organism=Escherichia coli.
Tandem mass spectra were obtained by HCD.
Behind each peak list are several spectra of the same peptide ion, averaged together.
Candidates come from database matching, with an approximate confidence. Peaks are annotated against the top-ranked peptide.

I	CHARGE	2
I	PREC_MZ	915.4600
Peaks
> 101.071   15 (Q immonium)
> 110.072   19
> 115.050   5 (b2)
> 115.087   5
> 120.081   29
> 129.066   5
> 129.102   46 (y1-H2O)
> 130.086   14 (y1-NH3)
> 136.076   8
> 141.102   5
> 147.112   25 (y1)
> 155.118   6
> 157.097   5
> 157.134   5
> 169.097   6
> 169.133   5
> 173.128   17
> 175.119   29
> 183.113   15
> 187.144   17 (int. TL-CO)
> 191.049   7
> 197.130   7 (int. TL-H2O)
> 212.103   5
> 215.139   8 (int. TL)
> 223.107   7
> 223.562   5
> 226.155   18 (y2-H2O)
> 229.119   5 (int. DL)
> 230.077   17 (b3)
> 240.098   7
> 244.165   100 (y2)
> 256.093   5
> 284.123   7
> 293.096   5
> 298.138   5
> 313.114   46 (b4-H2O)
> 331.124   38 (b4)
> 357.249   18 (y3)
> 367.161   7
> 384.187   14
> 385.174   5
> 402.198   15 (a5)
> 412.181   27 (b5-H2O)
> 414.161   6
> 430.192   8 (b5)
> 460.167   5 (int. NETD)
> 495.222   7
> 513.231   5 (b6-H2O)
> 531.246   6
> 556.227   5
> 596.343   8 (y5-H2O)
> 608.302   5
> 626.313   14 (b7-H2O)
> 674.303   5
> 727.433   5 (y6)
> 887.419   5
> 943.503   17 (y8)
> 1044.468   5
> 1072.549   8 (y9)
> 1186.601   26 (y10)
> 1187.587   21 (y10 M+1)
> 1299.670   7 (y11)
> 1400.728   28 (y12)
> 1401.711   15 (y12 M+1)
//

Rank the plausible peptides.
GGDTVTLNETDLT[Formyl]QIPK - 0.95

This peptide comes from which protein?
Acid stress chaperone HdeB (hdeB, P0AET2), residues 66 to 82.

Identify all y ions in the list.
y1, y2, y3, y6, y8, y9, y10, y11 and y12.

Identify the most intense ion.
It is y2 at m/z 244.165: the last 2 residues (PK), charge 1+.